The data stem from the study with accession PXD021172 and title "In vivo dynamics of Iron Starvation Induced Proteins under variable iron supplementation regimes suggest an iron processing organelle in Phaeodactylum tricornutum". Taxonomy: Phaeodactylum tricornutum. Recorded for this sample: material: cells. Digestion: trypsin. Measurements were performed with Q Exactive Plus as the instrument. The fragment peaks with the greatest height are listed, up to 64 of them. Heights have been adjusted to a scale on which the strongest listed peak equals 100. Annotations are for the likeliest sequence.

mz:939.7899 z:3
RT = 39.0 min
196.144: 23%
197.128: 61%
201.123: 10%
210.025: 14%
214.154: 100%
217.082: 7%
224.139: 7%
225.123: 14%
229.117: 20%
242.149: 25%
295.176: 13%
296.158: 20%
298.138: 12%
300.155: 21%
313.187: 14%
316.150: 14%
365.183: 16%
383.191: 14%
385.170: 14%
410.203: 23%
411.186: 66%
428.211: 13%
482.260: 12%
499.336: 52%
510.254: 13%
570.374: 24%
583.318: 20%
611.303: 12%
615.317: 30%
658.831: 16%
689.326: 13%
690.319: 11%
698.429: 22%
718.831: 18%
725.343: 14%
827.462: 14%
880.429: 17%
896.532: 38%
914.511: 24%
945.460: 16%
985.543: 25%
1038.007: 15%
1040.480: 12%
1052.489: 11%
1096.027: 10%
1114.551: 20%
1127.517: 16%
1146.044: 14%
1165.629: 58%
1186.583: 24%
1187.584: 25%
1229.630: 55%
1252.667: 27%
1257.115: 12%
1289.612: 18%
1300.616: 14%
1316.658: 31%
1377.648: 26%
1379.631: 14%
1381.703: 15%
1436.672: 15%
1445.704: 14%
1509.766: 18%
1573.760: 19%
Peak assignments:
197.128: internal-PV
201.123: internal-VT
214.154: a2
217.082: internal-TD
224.139: b2-H2O
225.123: b2-NH3
229.117: internal-VE
242.149: b2
295.176: b3-H2O
296.158: b3-NH3
298.138: internal-DVT-H2O
300.155: internal-IAD
313.187: b3
316.150: internal-DVT
410.203: b4-H2O
411.186: b4-NH3
428.211: b4
499.336: y4
510.254: b5-NH3
570.374: y5
583.318: y11-CH4SO++
611.303: b6-NH3
615.317: y11++
658.831: y12++
698.429: y6
725.343: b7-H2O
827.462: y7
880.429: y16++
914.511: y8
985.543: y9
1038.007: y19++
1040.480: b10-H2O
1114.551: y10-H2O
1127.517: b11-H2O
1146.044: y21++
1165.629: y11-CH4SO
1186.583: y22-H2O++
1229.630: y11
1252.667: y12-CH4SO
1316.658: y12
1381.703: y13-CH4SO
1445.704: y13
1509.766: y14-CH4SO
1573.760: y14
Candidate sequences:
1. QIADVTDSVESVQESPM[+15.9949]ASEQAPVKR | secure, 99%
Theoretical neutral mass: 2816.3498 Da; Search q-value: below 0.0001; Source protein: CS domain-containing protein (PTTT1_LOCUS4428, A0A8J9SNE4); Position in protein: 63-88; Neutral mass: 2816.348 Da; Residues whose order the peaks leave open: Q1-I2, T6-D7, S8-E10, S11-V12, P16-M17, P23-R26